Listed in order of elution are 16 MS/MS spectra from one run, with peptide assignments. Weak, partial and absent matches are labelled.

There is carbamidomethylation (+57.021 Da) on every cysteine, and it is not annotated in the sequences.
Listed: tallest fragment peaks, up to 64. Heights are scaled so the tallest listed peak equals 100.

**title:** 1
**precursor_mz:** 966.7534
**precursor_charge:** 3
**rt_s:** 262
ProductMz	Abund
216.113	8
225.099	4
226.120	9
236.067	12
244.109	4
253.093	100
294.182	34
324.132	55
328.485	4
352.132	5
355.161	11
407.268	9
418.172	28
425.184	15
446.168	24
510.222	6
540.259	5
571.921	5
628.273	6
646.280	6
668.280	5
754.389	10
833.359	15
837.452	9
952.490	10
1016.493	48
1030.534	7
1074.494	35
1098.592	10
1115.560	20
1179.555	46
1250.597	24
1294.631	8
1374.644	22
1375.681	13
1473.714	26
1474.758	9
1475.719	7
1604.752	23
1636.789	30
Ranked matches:
  DSGWISLCTCNPQEAYDFTLM[Oxidation]AFR (fairly high, 90%)
Molecular formula: C126H184N32O41S3
Calculated monoisotopic mass: 2897.2459 Da
Cleavages seen: 8 of 23
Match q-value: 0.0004
Peaks accounted for: y8 = 1016.493 | y9 = 1179.555 | a4 = 418.172 | y10 = 1250.597 | b4 = 446.168 | y13 = 1604.752 | y9-CH4SO = 1115.560 | int(PQE) = 355.161 | y6 = 754.389 | y8-CH4SO = 952.490 | b6-H2O = 628.273 | b6 = 646.280 | y4 = 540.259

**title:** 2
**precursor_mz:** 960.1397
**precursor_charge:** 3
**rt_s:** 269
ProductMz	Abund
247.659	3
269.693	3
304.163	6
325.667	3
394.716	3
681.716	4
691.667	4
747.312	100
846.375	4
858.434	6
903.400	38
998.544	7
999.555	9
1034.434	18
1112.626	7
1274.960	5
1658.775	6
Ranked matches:
  IPVWVANFALANYGSGALMGVPACDER (low, 60%)
Peaks accounted for: y6 = 747.312 | y8 = 903.400 | y9 = 1034.434 | b9 = 998.544 | y2 = 304.163 | y7 = 846.375

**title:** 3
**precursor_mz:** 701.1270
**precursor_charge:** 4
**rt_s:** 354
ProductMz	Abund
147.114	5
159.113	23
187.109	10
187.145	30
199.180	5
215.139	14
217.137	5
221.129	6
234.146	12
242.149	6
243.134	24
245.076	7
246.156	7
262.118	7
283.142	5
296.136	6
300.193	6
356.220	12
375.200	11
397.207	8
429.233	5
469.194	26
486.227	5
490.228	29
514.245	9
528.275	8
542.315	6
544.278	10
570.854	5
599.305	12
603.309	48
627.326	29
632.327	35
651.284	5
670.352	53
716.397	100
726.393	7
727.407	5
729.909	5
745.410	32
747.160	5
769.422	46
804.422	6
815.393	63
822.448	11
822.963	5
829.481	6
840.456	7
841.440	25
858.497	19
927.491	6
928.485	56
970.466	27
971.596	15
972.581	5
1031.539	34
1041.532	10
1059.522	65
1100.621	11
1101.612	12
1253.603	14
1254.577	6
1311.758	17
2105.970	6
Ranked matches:
  RKLPSINALFGNFNAVMLGDVFYSK (fairly high, 90%)
Molecular formula: C130H201N33O34S
Calculated monoisotopic mass: 2800.4734 Da
Cleavages seen: 11 of 24
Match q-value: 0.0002
Peaks accounted for: y9 = 1059.522 | y7 = 815.393 | y8 = 928.485 | b12 = 1311.758 | y2 = 234.146 | b15(2+) = 822.448 | y4 = 544.278 | y3 = 397.207 | y1 = 147.114 | b10(2+) = 570.854 | b13(2+) = 729.909
Likely co-fragmented peptide: SHAFAIVDEVDSILIDEAR, 3+, precursor 700.69. Ions: y2 = 246.156 | b3 = 296.136 | y3 = 375.200 | y4 = 490.228 | b5 = 514.245 | y5 = 603.309 | b6 = 627.326 | y6 = 716.397 | b7 = 726.393 | y7 = 829.481 | b9 = 970.466 | y9 = 1031.539

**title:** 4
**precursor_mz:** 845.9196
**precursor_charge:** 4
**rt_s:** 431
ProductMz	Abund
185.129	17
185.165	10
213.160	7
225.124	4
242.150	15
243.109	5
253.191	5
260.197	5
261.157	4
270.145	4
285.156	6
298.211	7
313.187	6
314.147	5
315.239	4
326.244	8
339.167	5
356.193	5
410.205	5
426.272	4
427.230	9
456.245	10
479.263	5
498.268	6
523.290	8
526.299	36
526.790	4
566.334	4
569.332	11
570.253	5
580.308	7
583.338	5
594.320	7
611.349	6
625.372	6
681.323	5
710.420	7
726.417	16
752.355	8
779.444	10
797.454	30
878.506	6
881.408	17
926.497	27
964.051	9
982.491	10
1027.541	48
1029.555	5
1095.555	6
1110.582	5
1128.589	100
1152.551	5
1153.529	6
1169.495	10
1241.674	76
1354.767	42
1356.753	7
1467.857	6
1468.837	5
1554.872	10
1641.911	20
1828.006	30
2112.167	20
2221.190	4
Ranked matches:
  VILVAPTAGAGDLQTDWEDFLGTLESSDFANK (low, 60%)
Peaks accounted for: a2 = 185.165 | b3 = 326.244 | b2 = 213.160 | y4 = 479.263 | y6 = 681.323 | y2 = 261.157
Likely co-fragmented peptide: IALQNAVSVSSLLLTTEATVHEIK, 3+, precursor 846.48. Ions: b2 = 185.129 | y2 = 260.197 | b3 = 298.211 | b4 = 426.272 | y4 = 526.299 | b6 = 611.349 | y5 = 625.372 | b7 = 710.420 | y6 = 726.417 | b8 = 797.454 | y8 = 926.497 | y9 = 1027.541 | y10 = 1128.589 | y11 = 1241.674 | y12 = 1354.767 | y14 = 1554.872 | y15 = 1641.911 | y17 = 1828.006 | y20 = 2112.167

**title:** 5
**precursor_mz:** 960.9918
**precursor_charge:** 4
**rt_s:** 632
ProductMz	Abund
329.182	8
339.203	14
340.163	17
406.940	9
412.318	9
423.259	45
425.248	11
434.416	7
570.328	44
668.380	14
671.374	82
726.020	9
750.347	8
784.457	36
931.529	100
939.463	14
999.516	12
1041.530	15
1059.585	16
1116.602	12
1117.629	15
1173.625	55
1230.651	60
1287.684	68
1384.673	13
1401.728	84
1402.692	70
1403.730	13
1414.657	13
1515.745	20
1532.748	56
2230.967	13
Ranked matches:
  TLNPQIAQVFISHEQGSFTPIMNGGGGQFITFYIK (fairly high, 90%)
Molecular formula: C177H266N44O50S
Calculated monoisotopic mass: 3839.9345 Da
Cleavages seen: 14 of 34
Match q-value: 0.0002
Peaks accounted for: y7 = 931.529 | y13 = 1401.728 | y5 = 671.374 | y12 = 1287.684 | y11 = 1230.651 | y14 = 1532.748 | y10 = 1173.625 | y3 = 423.259 | y4 = 570.328 | y6 = 784.457 | y14-NH3 = 1515.745 | int(NPQ) = 340.163 | y8 = 1059.585 | b19-NH3(2+) = 1041.530 | int(PQI) = 339.203 | y13-NH3 = 1384.673 | y9 = 1116.602 | b18(2+) = 999.516 | b3 = 329.182

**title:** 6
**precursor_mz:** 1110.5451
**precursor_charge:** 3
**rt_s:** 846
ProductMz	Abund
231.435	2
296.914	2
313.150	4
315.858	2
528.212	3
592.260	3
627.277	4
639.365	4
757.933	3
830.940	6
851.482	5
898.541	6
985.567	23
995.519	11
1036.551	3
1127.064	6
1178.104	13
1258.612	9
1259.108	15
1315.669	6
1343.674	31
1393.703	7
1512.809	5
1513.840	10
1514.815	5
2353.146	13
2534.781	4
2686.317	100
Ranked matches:
  STQNNVGLYTYGVGTDVLYNIFSRSYQNR (low, 60%)
Peaks accounted for: y23 = 2686.317 | y23(2+) = 1343.674 | y21(2+) iso1 = 1259.108 | y20 = 2353.146 | y21(2+) = 1258.612 | b6-NH3 = 627.277 | b5-NH3 = 528.212

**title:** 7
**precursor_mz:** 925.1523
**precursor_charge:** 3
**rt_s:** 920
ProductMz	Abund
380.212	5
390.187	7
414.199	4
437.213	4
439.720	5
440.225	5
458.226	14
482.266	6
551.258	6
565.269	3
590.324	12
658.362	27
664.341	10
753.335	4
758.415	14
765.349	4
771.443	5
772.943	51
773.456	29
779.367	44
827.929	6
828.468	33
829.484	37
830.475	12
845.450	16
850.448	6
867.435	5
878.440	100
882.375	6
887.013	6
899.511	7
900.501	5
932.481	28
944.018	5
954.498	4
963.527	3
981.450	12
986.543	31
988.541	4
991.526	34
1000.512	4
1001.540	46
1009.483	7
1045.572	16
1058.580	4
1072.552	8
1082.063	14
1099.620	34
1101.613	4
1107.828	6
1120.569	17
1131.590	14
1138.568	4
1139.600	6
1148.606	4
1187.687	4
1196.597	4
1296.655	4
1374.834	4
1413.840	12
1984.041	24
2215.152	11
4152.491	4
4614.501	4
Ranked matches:
  ALERGINITLDEEAKELIAEAGFDR (fairly high, 90%)
Molecular formula: C120H197N33O42
Calculated monoisotopic mass: 2772.4294 Da
Cleavages seen: 6 of 24
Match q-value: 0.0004
Peaks accounted for: y8 = 878.440 | y9 = 991.526 | y10 = 1120.569 | int(EEAK) = 458.226 | b21-H2O(2+) = 1131.590 | b11-NH3(2+) = 590.324 | y8(2+) iso1 = 440.225 | y8(2+) = 439.720 | y7 = 765.349 | y3 = 437.213 | y5 = 565.269

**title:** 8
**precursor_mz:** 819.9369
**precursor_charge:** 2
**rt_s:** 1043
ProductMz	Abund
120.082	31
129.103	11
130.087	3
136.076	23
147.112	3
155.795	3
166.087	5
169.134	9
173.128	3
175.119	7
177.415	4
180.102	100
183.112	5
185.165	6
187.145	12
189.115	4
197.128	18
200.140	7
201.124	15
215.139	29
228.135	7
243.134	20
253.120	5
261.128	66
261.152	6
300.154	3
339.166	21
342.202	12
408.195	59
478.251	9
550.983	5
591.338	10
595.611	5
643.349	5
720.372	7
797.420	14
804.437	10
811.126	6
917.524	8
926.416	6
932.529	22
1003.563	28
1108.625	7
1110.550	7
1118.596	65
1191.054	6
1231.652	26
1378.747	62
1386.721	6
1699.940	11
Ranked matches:
  LM[Oxidation]FLDALVEITETK (high, 99%)
Molecular formula: C74H123N15O24S
Calculated monoisotopic mass: 1637.8586 Da
Cleavages seen: 9 of 13
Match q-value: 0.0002
Peaks accounted for: b2 = 261.128 | y10 = 1118.596 | y12 = 1378.747 | b3 = 408.195 | imm(F) = 120.082 | int(IT) = 215.139 | y9 = 1003.563 | y8 = 932.529 | int(EI) = 243.134 | b2-CH4SO = 197.128 | int(LVE) = 342.202 | int(IT-CO) = 187.145 | y1-H2O = 129.103 | y5 = 591.338 | y4 = 478.251 | y6 = 720.372 | b6-CH4SO = 643.349 | int(LDA) = 300.154 | y1 = 147.112 | y1-NH3 = 130.087

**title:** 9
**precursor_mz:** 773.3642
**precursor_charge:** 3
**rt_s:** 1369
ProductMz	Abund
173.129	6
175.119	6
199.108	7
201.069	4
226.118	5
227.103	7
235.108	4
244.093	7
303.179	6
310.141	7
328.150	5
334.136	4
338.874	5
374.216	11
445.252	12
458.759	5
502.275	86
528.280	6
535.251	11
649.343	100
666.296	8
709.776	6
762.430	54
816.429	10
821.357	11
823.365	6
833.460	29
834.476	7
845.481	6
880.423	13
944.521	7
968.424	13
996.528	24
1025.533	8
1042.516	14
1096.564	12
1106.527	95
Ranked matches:
  MDEQELINEGYYAIFGAAGAR (fairly high, 90%)
Molecular formula: C102H152N26O34S
Calculated monoisotopic mass: 2317.0685 Da
Cleavages seen: 9 of 20
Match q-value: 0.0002
Peaks accounted for: y7 = 649.343 | y6 = 502.275 | y8 = 762.430 | y9 = 833.460 | y10 = 996.528 | y5 = 445.252 | y4 = 374.216 | y9-NH3 = 816.429 | int(NE) = 244.093 | y1 = 175.119 | y3 = 303.179 | int(YA) = 235.108

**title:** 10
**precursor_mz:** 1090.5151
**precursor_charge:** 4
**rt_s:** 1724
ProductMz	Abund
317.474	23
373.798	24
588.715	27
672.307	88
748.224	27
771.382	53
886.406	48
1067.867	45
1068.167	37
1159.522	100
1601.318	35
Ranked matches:
  NHASYVVDWSPM[Oxidation]GCQTGFYLTVLNHDNYTEILEVLEK (low, 60%)
Peaks accounted for: b10 = 1159.522 | b6 = 672.307 | b7 = 771.382 | b8 = 886.406

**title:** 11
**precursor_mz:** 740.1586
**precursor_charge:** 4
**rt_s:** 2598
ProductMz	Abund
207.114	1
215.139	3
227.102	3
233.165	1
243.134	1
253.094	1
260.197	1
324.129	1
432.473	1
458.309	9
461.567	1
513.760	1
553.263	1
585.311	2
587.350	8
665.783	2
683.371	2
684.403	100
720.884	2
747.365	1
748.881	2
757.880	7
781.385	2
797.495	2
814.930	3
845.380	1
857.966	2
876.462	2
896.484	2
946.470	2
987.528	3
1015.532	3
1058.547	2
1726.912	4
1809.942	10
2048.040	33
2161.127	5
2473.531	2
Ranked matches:
  EQEAILHLVQTHDLVTYGLIPELIGR (fairly high, 90%)
Molecular formula: C134H217N35O40
Calculated monoisotopic mass: 2956.6022 Da
Cleavages seen: 7 of 25
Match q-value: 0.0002
Peaks accounted for: y6 = 684.403 | b18 = 2048.040 | b16-H2O = 1809.942 | y4 = 458.309 | y5 = 587.350 | b13(2+) = 757.880 | b19 = 2161.127 | b15 = 1726.912 | int(EL-CO) = 215.139 | int(PE) = 227.102 | b13-H2O(2+) = 748.881 | int(EL) = 243.134 | b5-H2O = 553.263 | int(HD) = 253.094

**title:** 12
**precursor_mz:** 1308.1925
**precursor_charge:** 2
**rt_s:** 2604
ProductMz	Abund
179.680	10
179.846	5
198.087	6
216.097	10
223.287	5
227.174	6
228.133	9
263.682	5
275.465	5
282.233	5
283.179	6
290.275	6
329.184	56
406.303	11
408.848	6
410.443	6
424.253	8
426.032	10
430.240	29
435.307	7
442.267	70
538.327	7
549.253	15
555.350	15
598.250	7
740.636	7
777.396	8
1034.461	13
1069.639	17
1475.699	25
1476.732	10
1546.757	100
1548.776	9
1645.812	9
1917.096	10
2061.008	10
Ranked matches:
  NTILILTSNVASGALLEENLSEADK (fairly high, 90%)
Molecular formula: C112H191N29O42
Calculated monoisotopic mass: 2614.3701 Da
Cleavages seen: 9 of 24
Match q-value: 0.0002
Peaks accounted for: y15 = 1546.757 | b4 = 442.267 | b3 = 329.184 | y14 = 1475.699 | b10 = 1069.639 | y5 = 549.253 | b5 = 555.350 | y9 = 1034.461 | y20 = 2061.008 | b2 = 216.097 | y16 = 1645.812 | int(NL) = 228.133 | b4-H2O = 424.253 | b5-NH3 = 538.327 | b2-H2O = 198.087 | int(IL) = 227.174

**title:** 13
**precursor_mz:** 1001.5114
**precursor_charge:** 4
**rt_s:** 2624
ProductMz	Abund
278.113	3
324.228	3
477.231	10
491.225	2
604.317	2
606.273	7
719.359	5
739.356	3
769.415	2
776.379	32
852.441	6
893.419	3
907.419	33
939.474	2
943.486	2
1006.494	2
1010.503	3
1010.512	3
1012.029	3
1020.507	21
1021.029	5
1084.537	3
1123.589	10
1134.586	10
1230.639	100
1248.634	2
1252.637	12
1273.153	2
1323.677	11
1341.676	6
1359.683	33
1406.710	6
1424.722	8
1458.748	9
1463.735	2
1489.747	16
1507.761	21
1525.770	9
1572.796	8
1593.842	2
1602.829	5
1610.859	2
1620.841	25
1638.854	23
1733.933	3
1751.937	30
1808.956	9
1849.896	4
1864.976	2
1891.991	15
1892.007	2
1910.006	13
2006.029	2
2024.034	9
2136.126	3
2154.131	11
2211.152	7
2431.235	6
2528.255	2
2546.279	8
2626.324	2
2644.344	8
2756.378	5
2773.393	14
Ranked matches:
  KLECAHISALEATTLLGTMLGGYNVEPLIMGLESQDK (high, 99%)
Molecular formula: C174H288N44O57S3
Calculated monoisotopic mass: 4002.0152 Da
Cleavages seen: 27 of 36
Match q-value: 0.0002
Peaks accounted for: y11 = 1230.639 | y12 = 1359.683 | y8 = 907.419 | y7 = 776.379 | b16 = 1751.937 | b15-H2O = 1620.841 | b15 = 1638.854 | b14-H2O = 1507.761 | y9 = 1020.507 | b18-H2O = 1891.991 | b26 = 2773.393 | b18 = 1910.006 | b11 = 1252.637 | b12 = 1323.677 | b20 = 2154.131 | b22(2+) = 1134.586 | y4 = 477.231 | b10 = 1123.589 | b19-NH3 = 2024.034 | b17 = 1808.956 | y13 = 1458.748 | b14 = 1525.770 | b13 = 1424.722 | y14 = 1572.796 | b25 = 2644.344 | y5 = 606.273 | b21 = 2211.152 | b13-H2O = 1406.710 | b7 = 852.441 | y12-H2O = 1341.676 | b23 = 2431.235 | b19(2+) = 1021.029 | y6 = 719.359 | b26-NH3 = 2756.378 | y17 = 1849.896 | b19-H2O(2+) = 1012.029 | b16-H2O = 1733.933 | b6 = 739.356 | int(PLI) = 324.228 | b20-H2O = 2136.126 | b9 = 1010.512 | int(YN) = 278.113 | b24(2+) = 1273.153 | b25-H2O = 2626.324 | a15 = 1610.859 | b24-NH3 = 2528.255 | b8 = 939.474

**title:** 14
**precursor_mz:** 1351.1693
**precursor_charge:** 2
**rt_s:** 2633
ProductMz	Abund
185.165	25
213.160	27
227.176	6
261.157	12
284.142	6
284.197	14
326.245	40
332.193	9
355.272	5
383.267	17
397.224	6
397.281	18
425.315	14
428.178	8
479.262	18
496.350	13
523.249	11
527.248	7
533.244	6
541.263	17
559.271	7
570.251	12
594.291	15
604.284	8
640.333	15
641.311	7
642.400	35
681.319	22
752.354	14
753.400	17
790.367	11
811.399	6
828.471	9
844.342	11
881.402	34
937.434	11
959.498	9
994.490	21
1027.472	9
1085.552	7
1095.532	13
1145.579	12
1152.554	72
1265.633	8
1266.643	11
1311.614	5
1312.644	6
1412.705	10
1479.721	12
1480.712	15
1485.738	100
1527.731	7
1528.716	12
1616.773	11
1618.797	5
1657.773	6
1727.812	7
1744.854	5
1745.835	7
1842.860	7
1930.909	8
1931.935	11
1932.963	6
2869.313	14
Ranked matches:
  IVSADATIWQMPGWWMGEPWIVK (fairly high, 90%)
Molecular formula: C129H185N29O31S2
Calculated monoisotopic mass: 2700.3233 Da
Cleavages seen: 9 of 22
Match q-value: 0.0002
Peaks accounted for: y12 = 1485.738 | y5 = 642.400 | b2 = 213.160 | a2 = 185.165 | b8-H2O = 753.400 | b7-H2O = 640.333 | y9 = 1145.579 | y13 = 1616.773 | y7 = 828.471 | y8 = 959.498 | b17 = 1930.909 | y14-NH3 = 1727.812 | int(IWQM) = 559.271 | b10 = 1085.552 | int(PWI) = 397.224 | y14 = 1744.854

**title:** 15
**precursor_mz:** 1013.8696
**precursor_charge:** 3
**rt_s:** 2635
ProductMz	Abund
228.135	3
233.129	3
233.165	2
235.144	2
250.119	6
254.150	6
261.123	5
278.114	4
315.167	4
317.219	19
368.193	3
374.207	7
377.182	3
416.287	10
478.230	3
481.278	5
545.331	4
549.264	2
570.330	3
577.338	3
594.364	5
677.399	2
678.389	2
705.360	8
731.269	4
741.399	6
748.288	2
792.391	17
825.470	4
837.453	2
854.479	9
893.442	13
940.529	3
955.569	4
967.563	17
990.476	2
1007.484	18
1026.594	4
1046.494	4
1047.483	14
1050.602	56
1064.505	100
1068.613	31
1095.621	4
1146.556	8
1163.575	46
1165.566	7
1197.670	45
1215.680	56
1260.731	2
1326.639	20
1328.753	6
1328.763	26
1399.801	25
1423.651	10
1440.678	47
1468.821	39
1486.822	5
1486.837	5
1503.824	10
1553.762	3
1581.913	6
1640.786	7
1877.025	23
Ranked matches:
  YPIPVGNLLTFLASINYVGNTSCEVGIK (fairly high, 95%)
Molecular formula: C139H219N33O41S
Calculated monoisotopic mass: 3038.5787 Da
Cleavages seen: 22 of 27
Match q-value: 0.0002
Peaks accounted for: y10 = 1064.505 | b10-H2O = 1050.602 | b11 = 1215.680 | y13 = 1440.678 | y11 = 1163.575 | b11-H2O = 1197.670 | b14-H2O = 1468.821 | b10 = 1068.613 | b12 = 1328.763 | b13 = 1399.801 | b17 = 1877.025 | y12 = 1326.639 | y3 = 317.219 | y9 = 1007.484 | y7 = 792.391 | b9 = 967.563 | y10-NH3 = 1047.483 | y8 = 893.442 | y13-NH3 = 1423.651 | y4 = 416.287 | b8 = 854.479 | y6 = 705.360 | y11-NH3 = 1146.556 | b3 = 374.207 | y15 = 1640.786 | b15-H2O = 1581.913 | int(PVG) = 254.150 | b7 = 741.399 | int(NY-CO) = 250.119 | int(PVGNL) = 481.278 | b2 = 261.123 | int(PVGNLL) = 594.364 | b14 = 1486.837 | y10-H2O = 1046.494 | y5 = 545.331 | int(NY) = 278.114 | int(SIN) = 315.167 | b5 = 570.330 | a2 = 233.129 | y14 = 1553.762 | int(NYV) = 377.182 | int(SINY) = 478.230 | int(NL) = 228.135 | int(PVGN) = 368.193 | b8-NH3 = 837.453

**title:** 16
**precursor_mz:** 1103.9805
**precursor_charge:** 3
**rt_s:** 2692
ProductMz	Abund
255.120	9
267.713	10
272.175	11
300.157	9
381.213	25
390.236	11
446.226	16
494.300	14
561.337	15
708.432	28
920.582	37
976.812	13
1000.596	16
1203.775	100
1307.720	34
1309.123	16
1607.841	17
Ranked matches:
  VFDENTTKLFLWILTATIALVVLTLIYAK (low, 45%)
  VFNENTTKLFLWILTATIALVVLTLIYAK via the M+1 peak (very low, 15%)
More than one peptide fits the precursor and some of the fragments.
Peaks accounted for (first sequence): y11 = 1203.775 | y8 = 920.582 | y6 = 708.432 | y3 = 381.213 | b13 = 1607.841 | y4 = 494.300

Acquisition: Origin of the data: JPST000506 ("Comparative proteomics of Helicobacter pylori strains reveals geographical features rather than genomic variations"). Sample conditions: organism: Helicobacter pylori. The digest was prepared with trypsin.